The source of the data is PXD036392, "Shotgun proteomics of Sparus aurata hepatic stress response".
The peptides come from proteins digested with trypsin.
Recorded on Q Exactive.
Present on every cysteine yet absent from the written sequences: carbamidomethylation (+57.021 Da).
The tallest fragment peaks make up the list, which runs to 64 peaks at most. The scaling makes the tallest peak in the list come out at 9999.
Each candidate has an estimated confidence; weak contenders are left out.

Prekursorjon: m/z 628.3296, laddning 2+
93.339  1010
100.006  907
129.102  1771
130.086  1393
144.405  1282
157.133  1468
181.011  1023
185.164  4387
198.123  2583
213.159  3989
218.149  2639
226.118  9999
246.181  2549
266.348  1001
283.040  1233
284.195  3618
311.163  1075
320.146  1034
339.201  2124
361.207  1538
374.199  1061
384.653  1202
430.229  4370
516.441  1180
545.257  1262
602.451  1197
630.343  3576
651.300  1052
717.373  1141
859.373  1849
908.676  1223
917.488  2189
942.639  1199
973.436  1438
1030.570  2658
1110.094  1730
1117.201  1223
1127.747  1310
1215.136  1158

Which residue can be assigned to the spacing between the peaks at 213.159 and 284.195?
A residue mass of 71.037, that of alanine (A), matches the observed gap of 71.036.

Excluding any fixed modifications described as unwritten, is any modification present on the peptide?
No, none to report.

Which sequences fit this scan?
1. VIAINAEDPDAK: almost certain, 99%

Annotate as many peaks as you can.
[(129.102, "y1-H2O+"), (130.086, "y1-NH3+"), (185.164, "a2+"), (213.159, "b2+"), (218.149, "y2+"), (284.195, "b3+"), (430.229, "y4+"), (545.257, "y5+"), (859.373, "y8+")]

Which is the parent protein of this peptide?
inorganic diphosphatase (PPA2, A0A671X0U5), residues 215 to 226.

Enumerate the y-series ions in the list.
y2, y4, y5 and y8.

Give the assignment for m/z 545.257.
m/z 545.257 is y5+: the last 5 residues (DPDAK), charge 1+.